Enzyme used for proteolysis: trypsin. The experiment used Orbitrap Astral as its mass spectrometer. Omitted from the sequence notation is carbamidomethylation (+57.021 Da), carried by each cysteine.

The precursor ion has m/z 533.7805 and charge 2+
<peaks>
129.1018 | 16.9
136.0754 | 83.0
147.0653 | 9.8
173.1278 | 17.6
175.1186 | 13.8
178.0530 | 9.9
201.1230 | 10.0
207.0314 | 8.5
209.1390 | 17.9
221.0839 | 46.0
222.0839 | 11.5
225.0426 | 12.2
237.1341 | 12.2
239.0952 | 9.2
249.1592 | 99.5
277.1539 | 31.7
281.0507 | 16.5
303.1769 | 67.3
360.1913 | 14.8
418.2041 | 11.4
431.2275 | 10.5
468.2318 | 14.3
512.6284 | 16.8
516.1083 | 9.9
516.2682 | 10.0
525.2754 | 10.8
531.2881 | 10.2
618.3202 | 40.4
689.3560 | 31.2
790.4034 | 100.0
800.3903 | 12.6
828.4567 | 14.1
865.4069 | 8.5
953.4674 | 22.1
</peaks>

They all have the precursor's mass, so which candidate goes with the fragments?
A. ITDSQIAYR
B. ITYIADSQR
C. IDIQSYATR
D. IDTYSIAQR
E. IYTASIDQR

E fits best. Per candidate, the matched b and y ions number 2 for A, 4 for B, 2 for C, 3 for D and 9 for E.

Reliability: very strong
Ion assignments: 175.1186: y1; 303.1769: y2; 418.2041: y3; 531.2881: y4; 618.3202: y5; 689.3560: y6; 790.4034: y7; 953.4674: y8; 277.1539: b2; 468.2318: y8-H2O^2; 360.1913: b3-H2O; 431.2275: b4-H2O; 249.1592: a2; 173.1278: internal SI-CO; 201.1230: internal SI; 136.0754: immonium Y